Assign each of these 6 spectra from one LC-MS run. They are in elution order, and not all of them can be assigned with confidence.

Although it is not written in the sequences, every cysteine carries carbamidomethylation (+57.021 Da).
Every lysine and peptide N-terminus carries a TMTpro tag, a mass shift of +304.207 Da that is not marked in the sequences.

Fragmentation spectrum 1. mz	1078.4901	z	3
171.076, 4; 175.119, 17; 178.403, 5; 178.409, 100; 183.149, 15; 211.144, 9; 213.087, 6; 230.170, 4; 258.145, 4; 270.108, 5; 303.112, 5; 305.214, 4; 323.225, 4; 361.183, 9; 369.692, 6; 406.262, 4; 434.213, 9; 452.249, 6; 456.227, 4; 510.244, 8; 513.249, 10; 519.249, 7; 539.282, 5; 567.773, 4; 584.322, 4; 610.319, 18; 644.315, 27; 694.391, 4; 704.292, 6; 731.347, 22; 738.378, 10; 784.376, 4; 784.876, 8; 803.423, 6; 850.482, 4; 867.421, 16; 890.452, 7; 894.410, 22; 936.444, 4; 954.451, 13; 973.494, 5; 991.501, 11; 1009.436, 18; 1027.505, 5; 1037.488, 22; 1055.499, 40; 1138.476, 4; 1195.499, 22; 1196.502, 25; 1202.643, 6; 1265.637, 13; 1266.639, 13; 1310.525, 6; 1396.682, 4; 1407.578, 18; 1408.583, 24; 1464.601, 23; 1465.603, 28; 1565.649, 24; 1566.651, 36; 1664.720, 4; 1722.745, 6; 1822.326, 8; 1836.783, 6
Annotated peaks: {"y1 +R": 175.119, "y3 +AD": 361.183, "y5 +PW": 644.315, "y6 +S": 731.347, "y7 +Y": 894.410, "y8 +D": 1009.436, "y9 +E": 1138.476, "y10 +G": 1195.499, "y11 +D": 1310.525, "y12 +P": 1407.578, "y12 2+": 704.292, "y13 +G": 1464.601, "y14 +T": 1565.649, "y15 +V": 1664.720, "b1 +M(+15.99)": 452.249, "b2 +S": 539.282, "b3 +A": 610.319, "b4 +Q": 738.378, "b5 +E": 867.421, "b6 +S": 954.451, "b7 +T": 1055.499, "b9 +PI": 1265.637, "b10 +M": 1396.682, "b5-CH4SO": 803.423, "b6-CH4SO": 890.452, "b6-H2O": 936.444, "b7-CH4SO": 991.501, "b7-H2O": 1037.488, "a7": 1027.505, "int PI-CO": 183.149, "int PI": 211.144, "int PD": 213.087, "int GVT": 258.145, "int GPD": 270.108, "int MNG": 303.112, "int PIMN": 456.227, "int PIMNG": 513.249, "tag ion": 305.214, "y10 isotope": 1196.502, "b9 isotope": 1266.639, "y12 isotope": 1408.583, "y13 isotope": 1465.603, "y14 isotope": 1566.651}
Sequences that fit:
1. M(+15.99)SAQESTPIMNGVTGPDGEDYSPWADR at M+2 - strong
2. M(+15.99)SAQESTPIMN(+0.98)GVTGPDGEDYSPWADR at M+1 - very weak
The extra dalton could be deamidation or an isotope peak.
PTMs: oxidation on M1 | Bond coverage: 22 of 26

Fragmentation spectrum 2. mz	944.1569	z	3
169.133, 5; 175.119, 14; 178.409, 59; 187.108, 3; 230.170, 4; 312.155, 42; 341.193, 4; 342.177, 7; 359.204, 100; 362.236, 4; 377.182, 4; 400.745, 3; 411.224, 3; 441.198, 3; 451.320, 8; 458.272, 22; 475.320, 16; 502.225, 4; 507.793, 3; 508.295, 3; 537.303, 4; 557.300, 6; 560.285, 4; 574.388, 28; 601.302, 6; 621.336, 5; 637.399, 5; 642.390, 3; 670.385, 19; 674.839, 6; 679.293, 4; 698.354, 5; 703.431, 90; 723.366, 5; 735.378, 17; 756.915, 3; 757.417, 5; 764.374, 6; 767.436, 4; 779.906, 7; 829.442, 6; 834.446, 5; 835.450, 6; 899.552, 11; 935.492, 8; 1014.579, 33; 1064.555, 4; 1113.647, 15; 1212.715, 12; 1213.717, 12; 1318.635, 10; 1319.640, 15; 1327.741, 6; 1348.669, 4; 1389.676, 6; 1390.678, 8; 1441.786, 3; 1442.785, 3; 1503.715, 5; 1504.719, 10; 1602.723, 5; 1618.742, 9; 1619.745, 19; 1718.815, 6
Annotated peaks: {"y1 +R": 175.119, "y3 +PS": 359.204, "y4 +V": 458.272, "y5 +Y": 621.336, "y6 +N": 735.378, "y7 +V": 834.446, "y8 +T": 935.492, "y12": 1318.635, "y13 +A": 1389.676, "y14 +N": 1503.715, "y15 +D": 1618.742, "b1 +G": 362.236, "b2 +L": 475.320, "b3 +V": 574.388, "b4 +E": 703.431, "b6 +PV": 899.552, "b7 +D": 1014.579, "b8 +V": 1113.647, "b9 +V": 1212.715, "b10 +D": 1327.741, "b11 +N": 1441.786, "y3-H2O": 341.193, "y3-NH3": 342.177, "int PVD": 312.155, "int VNY": 377.182, "int PVDV": 411.224, "int EPVD": 441.198, "y7 isotope": 835.450, "b9 isotope": 1213.717, "y12 isotope": 1319.640, "y13 isotope": 1390.678, "b11 isotope": 1442.785}
Sequences that fit:
1. GLVEPVDVVDNAD(-18.01)GTQTVNYVPSR - weak
2. GLVEPVDVVDNADGT(-18.01)QTVNYVPSR - weak
The doubt is over which residue is modified.

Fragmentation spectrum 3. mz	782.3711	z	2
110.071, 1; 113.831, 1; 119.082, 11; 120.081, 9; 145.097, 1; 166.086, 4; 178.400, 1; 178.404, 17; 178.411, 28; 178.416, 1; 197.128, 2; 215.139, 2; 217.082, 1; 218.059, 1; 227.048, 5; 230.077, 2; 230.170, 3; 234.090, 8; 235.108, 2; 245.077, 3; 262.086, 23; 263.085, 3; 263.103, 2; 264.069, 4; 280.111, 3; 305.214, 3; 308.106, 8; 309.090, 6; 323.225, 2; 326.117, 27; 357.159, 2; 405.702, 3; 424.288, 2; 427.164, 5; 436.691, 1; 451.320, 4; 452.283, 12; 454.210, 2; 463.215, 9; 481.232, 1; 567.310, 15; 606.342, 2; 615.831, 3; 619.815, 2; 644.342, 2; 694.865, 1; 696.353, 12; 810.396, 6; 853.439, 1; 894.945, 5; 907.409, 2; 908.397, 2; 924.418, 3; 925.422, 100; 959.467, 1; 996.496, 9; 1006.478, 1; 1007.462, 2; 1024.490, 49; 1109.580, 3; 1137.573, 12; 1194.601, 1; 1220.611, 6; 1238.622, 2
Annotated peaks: {"y1 +F": 166.086, "y2 +C": 326.117, "y3 +T": 427.164, "b1 +F": 452.283, "b2 +D": 567.310, "b3 +E": 696.353, "b4 +N": 810.396, "b5 +D": 925.422, "b6 +V": 1024.490, "b7 +I": 1137.573, "b8 +T": 1238.622, "y2-H2O": 308.106, "b5-H2O": 907.409, "b5-NH3": 908.397, "b6-H2O": 1006.478, "b6-NH3": 1007.462, "b8-H2O": 1220.611, "a1": 424.288, "a6": 996.496, "a7": 1109.580, "int IT-H2O": 197.128, "int IT": 215.139, "int DE-CO": 217.082, "int ND": 230.077, "int TC-CO": 234.090, "int DE": 245.077, "int TC": 262.086, "imm(F)": 120.081, "tag ion": 305.214}
Sequences that fit:
1. FDENDVITCF - very strong
PTMs: only the fixed ones | Bond coverage: 9 of 9

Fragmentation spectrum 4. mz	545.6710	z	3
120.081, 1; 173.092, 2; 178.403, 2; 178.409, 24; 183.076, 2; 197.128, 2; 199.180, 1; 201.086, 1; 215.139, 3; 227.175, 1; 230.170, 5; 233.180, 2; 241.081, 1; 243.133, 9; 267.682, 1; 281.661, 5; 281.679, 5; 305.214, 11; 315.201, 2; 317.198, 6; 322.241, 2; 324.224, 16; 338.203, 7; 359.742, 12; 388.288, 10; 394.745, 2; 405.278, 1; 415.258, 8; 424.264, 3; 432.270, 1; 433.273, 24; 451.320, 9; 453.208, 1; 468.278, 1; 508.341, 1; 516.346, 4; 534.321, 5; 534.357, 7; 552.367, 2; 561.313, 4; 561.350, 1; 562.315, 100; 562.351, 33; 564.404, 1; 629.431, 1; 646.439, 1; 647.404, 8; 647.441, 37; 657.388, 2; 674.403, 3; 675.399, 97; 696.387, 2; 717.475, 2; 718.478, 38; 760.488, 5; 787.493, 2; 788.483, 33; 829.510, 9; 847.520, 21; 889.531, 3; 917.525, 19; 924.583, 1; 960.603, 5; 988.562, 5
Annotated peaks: {"y1 +K": 451.320, "y2 +T(-18.01)": 534.357, "y2 2+": 267.682, "y3 +L": 647.441, "y3 2+": 324.224, "y4 +A": 718.478, "y4 2+": 359.742, "y5 +E": 847.520, "y5 2+": 424.264, "y6 +L": 960.603, "b1 +Q": 433.273, "b2 +E": 562.315, "b3 +L": 675.399, "b4 +L": 788.483, "b5 +E": 917.525, "b6 +A": 988.562, "y2-H2O": 516.346, "y3-H2O": 629.431, "y5-H2O": 829.510, "y5-H2O 2+": 415.258, "b3-H2O": 657.388, "a1": 405.278, "a2": 534.321, "a3": 647.404, "a4": 760.488, "a5": 889.531, "int EA-CO": 173.092, "int EA-H2O": 183.076, "int LT(-18.01)": 197.128, "int LL-CO": 199.180, "int EA": 201.086, "int EL-CO": 215.139, "int LL": 227.175, "int EL": 243.133, "tag ion": 305.214}
Sequences that fit:
1. QELLEALT(-18.01)K - strong
PTMs: dehydration on T8 | Bond coverage: 8 of 8

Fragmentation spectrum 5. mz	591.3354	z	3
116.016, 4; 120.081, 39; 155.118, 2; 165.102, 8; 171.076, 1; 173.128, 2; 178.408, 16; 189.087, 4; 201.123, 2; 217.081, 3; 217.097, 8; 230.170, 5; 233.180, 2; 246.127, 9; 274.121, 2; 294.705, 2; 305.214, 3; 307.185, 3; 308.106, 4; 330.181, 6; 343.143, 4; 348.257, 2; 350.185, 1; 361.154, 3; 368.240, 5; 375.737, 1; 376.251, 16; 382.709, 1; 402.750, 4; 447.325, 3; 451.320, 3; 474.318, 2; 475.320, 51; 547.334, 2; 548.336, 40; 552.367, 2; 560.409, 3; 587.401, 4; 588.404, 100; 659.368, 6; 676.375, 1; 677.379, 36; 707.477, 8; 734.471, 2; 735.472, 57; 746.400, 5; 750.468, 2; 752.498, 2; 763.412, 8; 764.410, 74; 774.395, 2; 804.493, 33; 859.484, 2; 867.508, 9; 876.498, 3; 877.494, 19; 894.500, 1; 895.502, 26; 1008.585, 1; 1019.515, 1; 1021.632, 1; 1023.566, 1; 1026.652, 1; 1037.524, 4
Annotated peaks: {"y1 +K": 451.320, "y2 +D(-18.01)": 548.336, "y3 +E": 677.379, "y4 +S": 764.410, "y4 2+": 382.709, "y5 +L": 877.494, "y6 +C": 1037.524, "b1 +A": 376.251, "b2 +V": 475.320, "b3 +L": 588.404, "b4 +F": 735.472, "b5 +C": 895.502, "b6 +L": 1008.585, "y3-H2O": 659.368, "y4-H2O": 746.400, "y5-H2O": 859.484, "y6-H2O": 1019.515, "a1": 348.257, "a2": 447.325, "a3": 560.409, "a4": 707.477, "a5": 867.508, "int LS-CO": 173.128, "int SE-CO": 189.087, "int LS": 201.123, "int SE": 217.081, "int CL-CO": 246.127, "int CL": 274.121, "int FC": 308.106, "int CLS-H2O": 343.143, "int CLS": 361.154, "imm(F)": 120.081, "tag ion": 305.214}
Sequences that fit:
1. AVLFCLSED(-18.01)K - strong
PTMs: dehydration on D9 | Bond coverage: 9 of 9

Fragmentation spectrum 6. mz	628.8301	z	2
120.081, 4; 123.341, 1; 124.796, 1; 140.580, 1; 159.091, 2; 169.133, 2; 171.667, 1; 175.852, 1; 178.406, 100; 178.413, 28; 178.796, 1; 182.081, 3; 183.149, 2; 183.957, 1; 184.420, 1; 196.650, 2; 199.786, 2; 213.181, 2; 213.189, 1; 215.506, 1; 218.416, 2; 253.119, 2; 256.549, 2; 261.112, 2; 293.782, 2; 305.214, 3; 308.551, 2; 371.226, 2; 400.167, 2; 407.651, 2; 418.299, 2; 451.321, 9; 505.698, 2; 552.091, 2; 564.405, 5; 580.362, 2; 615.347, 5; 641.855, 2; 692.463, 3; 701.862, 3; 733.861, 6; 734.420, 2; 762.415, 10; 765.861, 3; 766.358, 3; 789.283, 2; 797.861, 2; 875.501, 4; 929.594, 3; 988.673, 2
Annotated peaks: {"y1 +Y": 182.081, "y2 +A": 253.119, "b2 +FY": 615.347, "b3 +F": 762.415, "b4 +L": 875.501, "a3": 734.420, "imm(F)": 120.081, "tag ion": 305.214}
Sequences that fit:
1. FYFLEAY - weak

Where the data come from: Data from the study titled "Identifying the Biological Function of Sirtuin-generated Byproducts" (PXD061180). Sample: Homo sapiens. The sample: strain: HCT116; material: cell lysate; extract: soluble fraction after 48-58 °C heat gradient; multiplexed treatments: water control, O-acetyl-ADP-ribose, ADP-ribose, nicotinamide, NAD, AMP (1 mM each). The peptides result from digestion with trypsin. Spectra were acquired by HCD fragmentation; the instrument was Orbitrap Fusion Lumos.